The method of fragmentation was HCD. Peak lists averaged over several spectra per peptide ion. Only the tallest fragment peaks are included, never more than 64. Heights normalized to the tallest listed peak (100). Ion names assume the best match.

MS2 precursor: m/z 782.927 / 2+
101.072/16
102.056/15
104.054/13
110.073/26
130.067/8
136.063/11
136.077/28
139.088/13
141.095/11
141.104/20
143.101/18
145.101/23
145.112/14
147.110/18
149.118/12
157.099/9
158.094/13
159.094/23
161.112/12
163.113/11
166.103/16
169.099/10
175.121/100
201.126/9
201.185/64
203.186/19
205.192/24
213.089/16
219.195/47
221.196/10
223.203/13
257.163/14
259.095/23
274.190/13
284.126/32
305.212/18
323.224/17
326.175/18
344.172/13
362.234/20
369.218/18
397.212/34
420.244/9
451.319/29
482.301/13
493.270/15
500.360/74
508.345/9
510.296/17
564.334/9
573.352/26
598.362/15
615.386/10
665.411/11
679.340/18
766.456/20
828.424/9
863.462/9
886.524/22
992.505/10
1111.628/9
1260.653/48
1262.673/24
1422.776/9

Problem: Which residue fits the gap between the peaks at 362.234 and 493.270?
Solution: The difference is 131.036, which corresponds to methionine (M), residue mass 131.040.

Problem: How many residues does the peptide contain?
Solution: Residues: 11.

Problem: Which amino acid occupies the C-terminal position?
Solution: It is arginine (R).

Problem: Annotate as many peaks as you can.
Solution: 175.121 (y_1+), 573.352 (y_4+), 886.524 (y_7+), 362.234 (b_1+), 493.270 (b_2+), 679.340 (b_4+), 863.462 (b_6+), 992.505 (b_7+), 158.094 (y_1-NH3+), 344.172 (y_2-NH3+), 102.056 (imm E), 104.054 (imm M), 159.094 (imm W), 305.212 (intact tag)

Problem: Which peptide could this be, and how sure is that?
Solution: (itraq8)-GMADIAEVLWR, probability 99%

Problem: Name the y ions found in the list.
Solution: y1, y4 and y7.

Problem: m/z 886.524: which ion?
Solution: m/z 886.524 is y_7+: the last 7 residues (IAEVLWR), charge 1+.